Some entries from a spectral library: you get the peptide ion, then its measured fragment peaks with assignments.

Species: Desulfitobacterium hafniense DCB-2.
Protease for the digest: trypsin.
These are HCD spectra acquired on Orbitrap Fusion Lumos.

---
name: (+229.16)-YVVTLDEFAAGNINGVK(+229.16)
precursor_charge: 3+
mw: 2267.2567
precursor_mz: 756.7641
masses: [102.055,120.081,136.076,159.092,172.072,178.249,178.256,200.140,229.119,230.171,243.109,245.077,330.167,376.277,393.235,460.770,475.346,492.303,532.368,587.418,591.372,629.384,646.411,674.410,692.420,699.425,720.389,759.495,787.495,805.505,873.536,913.534,920.532,930.561,984.569,1001.597,1021.578,1049.575,1196.644,1267.680]
heights: [104,955,104,89,96,266,223,74,116,653,72,302,197,881,228,76,186,452,500,134,698,178,763,268,715,150,71,178,79,339,89,90,892,189,101,74,137,999,148,105]
assignment: ["immonium E","immonium F","immonium Y",null,"int. GN",null,null,null,"int. LD","whole tag","int. AGN","int. DE","int. TLD","y1","b1",null,"y2","b2","y3",null,"b3","y4-17","y4","b4-18","b4",null,null,"y5","b5-18","b5","y6","y7-17","b6","y7","y8-17","y8","a7","b7","b8","b9"]
ID confidence: firm, 99%